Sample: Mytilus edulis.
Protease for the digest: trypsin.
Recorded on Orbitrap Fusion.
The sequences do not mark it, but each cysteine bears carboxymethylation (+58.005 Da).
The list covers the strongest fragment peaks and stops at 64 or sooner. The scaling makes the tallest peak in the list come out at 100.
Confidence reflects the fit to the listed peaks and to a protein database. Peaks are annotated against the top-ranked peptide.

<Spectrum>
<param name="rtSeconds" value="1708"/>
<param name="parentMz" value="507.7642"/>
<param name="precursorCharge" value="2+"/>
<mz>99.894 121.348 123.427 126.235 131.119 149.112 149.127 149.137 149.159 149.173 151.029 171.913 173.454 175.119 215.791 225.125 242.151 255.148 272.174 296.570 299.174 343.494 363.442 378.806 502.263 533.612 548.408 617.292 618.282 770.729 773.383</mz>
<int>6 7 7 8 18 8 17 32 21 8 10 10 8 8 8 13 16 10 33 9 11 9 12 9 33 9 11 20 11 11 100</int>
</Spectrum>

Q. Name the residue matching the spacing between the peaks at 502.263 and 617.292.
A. The gap amounts to 115.029; the matching residue is aspartate (D) at residue mass 115.027.

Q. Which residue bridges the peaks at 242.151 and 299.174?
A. The residue matching the gap of 57.023 is glycine (G), residue mass 57.021.

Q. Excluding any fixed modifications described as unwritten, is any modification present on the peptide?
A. Negative.

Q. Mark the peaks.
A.
175.119 y1
225.125 b2-NH3
242.151 b2
255.148 y2-NH3
272.174 y2
299.174 b3
502.263 y4
617.292 y5
773.383 y7

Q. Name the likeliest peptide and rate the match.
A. IQGVDTEPR (confident)

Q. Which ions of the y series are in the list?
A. y1, y2, y4, y5 and y7.

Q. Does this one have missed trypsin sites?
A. Count: 0.

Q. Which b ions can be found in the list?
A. b2 and b3.